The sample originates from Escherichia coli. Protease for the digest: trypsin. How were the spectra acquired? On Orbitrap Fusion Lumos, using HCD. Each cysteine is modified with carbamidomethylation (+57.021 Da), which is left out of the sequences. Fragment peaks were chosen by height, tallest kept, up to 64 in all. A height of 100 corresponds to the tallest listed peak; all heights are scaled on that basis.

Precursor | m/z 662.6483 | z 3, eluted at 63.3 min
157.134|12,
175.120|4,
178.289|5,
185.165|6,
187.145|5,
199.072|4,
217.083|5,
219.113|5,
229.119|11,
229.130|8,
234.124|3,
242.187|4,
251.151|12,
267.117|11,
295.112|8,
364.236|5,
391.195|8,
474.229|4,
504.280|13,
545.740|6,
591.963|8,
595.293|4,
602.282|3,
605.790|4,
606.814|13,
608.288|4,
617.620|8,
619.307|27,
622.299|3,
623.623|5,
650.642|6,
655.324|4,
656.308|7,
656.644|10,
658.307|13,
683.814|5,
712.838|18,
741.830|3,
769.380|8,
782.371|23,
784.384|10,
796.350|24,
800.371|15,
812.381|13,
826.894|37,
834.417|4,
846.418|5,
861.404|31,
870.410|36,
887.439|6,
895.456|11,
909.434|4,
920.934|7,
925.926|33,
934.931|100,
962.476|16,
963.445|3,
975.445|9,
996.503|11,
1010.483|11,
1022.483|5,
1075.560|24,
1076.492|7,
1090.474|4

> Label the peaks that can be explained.
846.418 is y15++, 295.112 is b2 +YM, 605.790 is b10++, 655.324 is b11++ +V, 712.838 is b12++ +D, 769.380 is b13++ +I, 826.894 is b14++ +D, 870.410 is b15++ +S, 934.931 is b16++ +E, 229.119 is y2-H2O, 861.404 is b15-H2O++, 925.926 is b16-H2O++, 267.117 is a2, 656.644 is prec-H2O+++, 199.072 is int SE-H2O, 217.083 is int SE

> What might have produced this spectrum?
YMVETIAHHQVDIDSEV (confidence 99%)

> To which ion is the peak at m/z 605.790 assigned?
Ion: b10++. m/z: 605.790. Corresponds to the first 10 residues (YMVETIAHHQ), charge 2+.

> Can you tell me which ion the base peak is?
The peak at m/z 934.931 comes from b16++, that is, the first 16 residues (YMVETIAHHQVDIDSE), charge 2+.

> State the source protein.
Host-nuclease inhibitor protein Gam of bacteriphage BP-933W (gamW, A0A6M7H0U4), residues 82 to 98 (shared; other genes: 3).